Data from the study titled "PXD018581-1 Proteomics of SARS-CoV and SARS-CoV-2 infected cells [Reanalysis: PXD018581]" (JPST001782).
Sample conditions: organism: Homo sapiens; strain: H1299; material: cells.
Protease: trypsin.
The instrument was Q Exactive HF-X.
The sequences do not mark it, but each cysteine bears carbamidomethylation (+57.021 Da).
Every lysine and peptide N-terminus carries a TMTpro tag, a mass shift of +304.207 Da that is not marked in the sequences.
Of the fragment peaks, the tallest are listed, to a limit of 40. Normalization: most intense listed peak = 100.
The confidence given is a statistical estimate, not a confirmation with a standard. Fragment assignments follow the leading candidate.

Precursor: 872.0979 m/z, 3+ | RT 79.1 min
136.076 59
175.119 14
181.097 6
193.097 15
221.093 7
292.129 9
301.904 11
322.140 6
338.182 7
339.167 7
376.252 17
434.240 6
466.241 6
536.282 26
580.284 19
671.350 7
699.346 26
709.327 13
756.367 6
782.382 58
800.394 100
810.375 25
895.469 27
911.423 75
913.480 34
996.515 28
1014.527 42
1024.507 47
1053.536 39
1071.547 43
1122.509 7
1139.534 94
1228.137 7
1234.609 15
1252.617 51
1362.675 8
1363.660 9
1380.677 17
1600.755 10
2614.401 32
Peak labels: 136.08 is imm. Y; 175.12 is y1; 193.10 is internal GY-CO; 221.09 is internal GY; 292.13 is internal YQ; 322.14 is internal TGY; 338.18 is y2; 376.25 is b1; 466.24 is y3; 536.28 is b2; 580.28 is y4; 671.35 is a3; 699.35 is b3; 709.33 is y5; 782.38 is b4-H2O; 800.39 is b4; 810.38 is y6; 895.47 is b5-H2O; 911.42 is y7; 913.48 is b5; 996.52 is b6-H2O; 1014.53 is b6; 1024.51 is y8; 1053.54 is b7-H2O; 1071.55 is b7; 1122.51 is y9-NH3; 1139.53 is y9; 1234.61 is b8; 1252.62 is y10; 1362.68 is b9; 1363.66 is y11-NH3; 1380.68 is y11; 1600.76 is y13
Peptide call: ACYTLTGYQIDITTENQYR (confidence 99%)
Mods: only the fixed ones
Monoisotopic mass: 2613.2706 Da
Precursor error: +0.5 ppm
Explained intensity: 93%
Bonds covered: 18 of 18
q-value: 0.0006
Observed mass: 2613.272 Da